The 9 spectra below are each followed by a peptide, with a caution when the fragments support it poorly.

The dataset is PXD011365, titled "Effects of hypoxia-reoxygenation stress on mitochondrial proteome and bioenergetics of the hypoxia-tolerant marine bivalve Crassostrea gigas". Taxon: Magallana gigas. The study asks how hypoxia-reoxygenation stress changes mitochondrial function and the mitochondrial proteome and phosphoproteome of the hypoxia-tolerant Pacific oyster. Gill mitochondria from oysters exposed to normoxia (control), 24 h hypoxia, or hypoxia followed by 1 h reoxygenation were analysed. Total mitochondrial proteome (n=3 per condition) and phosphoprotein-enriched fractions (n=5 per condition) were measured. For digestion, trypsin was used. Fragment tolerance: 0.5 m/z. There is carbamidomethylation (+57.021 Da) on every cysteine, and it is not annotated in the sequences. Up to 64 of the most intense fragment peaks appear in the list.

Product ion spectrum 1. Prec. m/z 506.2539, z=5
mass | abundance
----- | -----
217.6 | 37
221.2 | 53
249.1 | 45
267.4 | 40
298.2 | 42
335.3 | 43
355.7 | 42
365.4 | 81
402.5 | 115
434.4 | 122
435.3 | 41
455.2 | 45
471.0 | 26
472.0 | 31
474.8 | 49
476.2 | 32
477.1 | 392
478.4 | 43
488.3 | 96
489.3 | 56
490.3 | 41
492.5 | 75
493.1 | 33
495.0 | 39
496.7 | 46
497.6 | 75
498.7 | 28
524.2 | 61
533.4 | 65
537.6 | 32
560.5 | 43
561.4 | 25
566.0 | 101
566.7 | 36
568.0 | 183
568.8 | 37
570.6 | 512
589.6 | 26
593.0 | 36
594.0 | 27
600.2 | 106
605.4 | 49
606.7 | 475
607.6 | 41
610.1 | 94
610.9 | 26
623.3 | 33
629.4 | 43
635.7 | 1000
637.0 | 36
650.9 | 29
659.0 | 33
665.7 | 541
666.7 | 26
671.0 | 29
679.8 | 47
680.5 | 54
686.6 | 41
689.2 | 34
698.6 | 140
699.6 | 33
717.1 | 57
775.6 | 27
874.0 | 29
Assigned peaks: no assignments
Candidate: unknown
Neutral mass: 2526.233 Da

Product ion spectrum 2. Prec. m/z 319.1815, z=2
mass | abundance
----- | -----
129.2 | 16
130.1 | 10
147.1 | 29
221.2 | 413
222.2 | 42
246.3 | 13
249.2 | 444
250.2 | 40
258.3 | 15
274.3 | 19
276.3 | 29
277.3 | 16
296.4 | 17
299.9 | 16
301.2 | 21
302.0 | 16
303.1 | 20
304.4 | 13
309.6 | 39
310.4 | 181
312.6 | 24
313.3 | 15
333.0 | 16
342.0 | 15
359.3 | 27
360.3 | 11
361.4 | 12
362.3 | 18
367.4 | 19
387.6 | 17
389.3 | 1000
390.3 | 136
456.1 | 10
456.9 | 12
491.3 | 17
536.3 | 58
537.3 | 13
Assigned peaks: no assignments
Candidate: unassigned
Neutral mass: 636.348 Da

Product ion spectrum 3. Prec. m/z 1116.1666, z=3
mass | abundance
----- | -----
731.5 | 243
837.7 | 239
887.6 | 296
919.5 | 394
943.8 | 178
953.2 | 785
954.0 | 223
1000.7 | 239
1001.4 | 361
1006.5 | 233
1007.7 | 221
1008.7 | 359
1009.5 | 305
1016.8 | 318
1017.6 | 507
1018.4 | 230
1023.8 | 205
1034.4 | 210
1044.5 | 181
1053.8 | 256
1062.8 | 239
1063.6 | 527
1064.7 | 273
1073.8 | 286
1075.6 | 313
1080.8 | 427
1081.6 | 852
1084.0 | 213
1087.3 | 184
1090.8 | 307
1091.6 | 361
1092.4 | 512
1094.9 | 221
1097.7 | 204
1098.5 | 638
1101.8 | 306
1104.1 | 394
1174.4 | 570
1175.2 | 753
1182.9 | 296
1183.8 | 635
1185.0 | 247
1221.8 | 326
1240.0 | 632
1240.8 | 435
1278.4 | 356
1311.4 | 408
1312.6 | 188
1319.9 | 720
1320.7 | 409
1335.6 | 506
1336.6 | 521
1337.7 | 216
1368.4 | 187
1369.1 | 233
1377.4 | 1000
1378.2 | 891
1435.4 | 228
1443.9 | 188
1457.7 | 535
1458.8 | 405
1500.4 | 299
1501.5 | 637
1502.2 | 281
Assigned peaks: no assignments
Candidate: no peptide assigned
Neutral mass: 3345.478 Da

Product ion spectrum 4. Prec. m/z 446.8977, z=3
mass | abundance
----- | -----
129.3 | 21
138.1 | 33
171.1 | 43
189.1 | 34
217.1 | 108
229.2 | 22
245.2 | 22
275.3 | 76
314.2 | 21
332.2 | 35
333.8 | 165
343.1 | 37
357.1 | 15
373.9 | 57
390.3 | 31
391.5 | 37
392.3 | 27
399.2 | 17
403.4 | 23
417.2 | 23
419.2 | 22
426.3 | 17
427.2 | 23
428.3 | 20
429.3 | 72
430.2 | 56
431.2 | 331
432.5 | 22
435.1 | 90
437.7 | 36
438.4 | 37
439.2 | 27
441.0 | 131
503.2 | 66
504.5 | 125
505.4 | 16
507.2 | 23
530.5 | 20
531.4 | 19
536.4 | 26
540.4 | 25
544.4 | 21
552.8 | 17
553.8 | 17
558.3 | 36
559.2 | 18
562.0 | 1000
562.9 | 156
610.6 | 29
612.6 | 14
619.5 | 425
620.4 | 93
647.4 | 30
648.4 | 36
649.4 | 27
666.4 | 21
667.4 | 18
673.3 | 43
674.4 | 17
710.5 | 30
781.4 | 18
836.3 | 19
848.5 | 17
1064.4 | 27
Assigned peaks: 503.2 [y(4)]; 666.4 [y(5)]; 333.8 [y(5)++]; 429.3 [b(4)]; 673.3 [b(6)]; 836.3 [b(7)]; 441.0 [precursor-H2O+++]; 674.4 [b(6) isotope]
Candidate: VNNTMIYLTNR (toss-up, 45%)
Neutral mass: 1337.671 Da

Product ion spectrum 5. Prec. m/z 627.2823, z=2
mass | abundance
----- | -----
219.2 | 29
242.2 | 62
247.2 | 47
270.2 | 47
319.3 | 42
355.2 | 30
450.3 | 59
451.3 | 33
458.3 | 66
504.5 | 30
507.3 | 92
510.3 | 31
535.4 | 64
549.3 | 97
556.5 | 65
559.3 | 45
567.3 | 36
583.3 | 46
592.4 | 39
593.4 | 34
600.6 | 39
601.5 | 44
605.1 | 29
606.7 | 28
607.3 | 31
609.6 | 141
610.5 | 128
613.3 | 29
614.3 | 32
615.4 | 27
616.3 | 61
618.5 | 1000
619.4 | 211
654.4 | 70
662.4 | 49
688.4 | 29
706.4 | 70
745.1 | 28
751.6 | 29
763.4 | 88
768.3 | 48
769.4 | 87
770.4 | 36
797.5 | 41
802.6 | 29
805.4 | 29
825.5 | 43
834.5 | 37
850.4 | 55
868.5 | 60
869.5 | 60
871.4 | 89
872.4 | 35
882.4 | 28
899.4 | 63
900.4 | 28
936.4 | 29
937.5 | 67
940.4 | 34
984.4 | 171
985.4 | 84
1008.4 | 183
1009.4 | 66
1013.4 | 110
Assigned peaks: 319.3 [y(3)]; 567.3 [y(5)]; 654.4 [y(6)]; 769.4 [y(7)]; 882.4 [y(8)]; 834.5 [b(7)]; 549.3 [y(5)-H2O]; 355.2 [b(3)-NH3]; 583.3 [b(5)-NH3]; 618.5 [precursor-H2O++]; 770.4 [y(7) isotope]
Candidate: QNELDSFTGDK (toss-up, 60%)
Neutral mass: 1252.550 Da

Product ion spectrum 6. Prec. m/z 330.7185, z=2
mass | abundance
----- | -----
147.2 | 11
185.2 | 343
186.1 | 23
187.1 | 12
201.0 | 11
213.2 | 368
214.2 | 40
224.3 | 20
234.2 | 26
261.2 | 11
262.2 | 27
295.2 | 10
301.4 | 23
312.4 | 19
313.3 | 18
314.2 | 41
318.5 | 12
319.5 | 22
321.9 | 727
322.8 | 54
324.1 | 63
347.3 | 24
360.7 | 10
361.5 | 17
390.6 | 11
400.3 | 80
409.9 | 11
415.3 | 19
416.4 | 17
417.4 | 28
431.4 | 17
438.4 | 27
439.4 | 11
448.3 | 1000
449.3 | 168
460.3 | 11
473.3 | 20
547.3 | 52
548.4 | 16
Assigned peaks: no assignments
Candidate: not identified
Neutral mass: 659.422 Da

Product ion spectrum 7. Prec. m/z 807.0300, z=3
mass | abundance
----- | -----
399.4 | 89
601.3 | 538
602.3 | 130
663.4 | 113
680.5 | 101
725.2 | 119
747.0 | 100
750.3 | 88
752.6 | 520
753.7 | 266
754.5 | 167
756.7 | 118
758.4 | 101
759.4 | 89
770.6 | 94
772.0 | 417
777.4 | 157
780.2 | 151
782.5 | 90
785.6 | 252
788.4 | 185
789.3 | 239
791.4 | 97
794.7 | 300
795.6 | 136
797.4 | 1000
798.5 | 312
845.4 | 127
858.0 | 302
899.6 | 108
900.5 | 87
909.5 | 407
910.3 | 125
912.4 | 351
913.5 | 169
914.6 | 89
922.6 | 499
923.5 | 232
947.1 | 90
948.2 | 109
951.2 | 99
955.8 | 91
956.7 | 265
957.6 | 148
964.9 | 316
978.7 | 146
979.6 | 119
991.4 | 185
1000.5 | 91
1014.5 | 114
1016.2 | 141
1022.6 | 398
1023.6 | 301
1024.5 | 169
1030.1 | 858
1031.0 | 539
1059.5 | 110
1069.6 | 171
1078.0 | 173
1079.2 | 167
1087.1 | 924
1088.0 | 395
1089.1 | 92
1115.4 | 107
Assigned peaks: no assignments
Candidate: none found
Neutral mass: 2418.068 Da

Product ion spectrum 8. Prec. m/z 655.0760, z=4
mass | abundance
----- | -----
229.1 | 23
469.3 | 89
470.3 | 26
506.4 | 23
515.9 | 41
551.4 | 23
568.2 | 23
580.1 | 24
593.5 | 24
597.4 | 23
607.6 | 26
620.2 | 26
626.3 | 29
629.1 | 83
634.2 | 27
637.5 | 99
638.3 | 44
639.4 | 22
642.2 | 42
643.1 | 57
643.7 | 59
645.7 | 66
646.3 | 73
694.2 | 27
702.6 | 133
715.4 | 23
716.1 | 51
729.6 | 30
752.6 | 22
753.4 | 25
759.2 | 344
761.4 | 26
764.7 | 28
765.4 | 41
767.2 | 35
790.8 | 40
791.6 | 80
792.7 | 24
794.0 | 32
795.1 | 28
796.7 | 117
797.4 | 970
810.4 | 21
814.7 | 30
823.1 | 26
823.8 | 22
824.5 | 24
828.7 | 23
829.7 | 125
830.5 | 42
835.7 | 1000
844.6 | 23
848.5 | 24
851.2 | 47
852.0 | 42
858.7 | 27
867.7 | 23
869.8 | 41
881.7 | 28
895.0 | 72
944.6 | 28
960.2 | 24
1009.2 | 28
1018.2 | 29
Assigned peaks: no assignments
Candidate: unassigned
Neutral mass: 2616.275 Da

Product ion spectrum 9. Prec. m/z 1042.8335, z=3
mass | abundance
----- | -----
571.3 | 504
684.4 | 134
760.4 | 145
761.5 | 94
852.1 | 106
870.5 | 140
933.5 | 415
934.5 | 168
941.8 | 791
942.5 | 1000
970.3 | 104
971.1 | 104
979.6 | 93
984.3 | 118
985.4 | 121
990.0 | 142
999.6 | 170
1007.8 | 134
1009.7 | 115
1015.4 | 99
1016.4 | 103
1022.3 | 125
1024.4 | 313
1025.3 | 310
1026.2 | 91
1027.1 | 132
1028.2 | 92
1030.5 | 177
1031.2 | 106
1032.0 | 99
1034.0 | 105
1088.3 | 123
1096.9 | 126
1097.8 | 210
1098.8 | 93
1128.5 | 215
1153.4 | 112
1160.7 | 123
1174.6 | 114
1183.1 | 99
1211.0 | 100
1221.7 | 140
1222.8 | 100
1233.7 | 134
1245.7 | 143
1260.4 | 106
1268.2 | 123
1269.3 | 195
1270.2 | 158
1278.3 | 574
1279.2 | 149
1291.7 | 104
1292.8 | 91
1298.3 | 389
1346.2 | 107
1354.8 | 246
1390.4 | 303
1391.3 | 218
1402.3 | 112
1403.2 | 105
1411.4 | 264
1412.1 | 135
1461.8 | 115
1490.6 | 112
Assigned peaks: no assignments
Candidate: unknown
Neutral mass: 3125.479 Da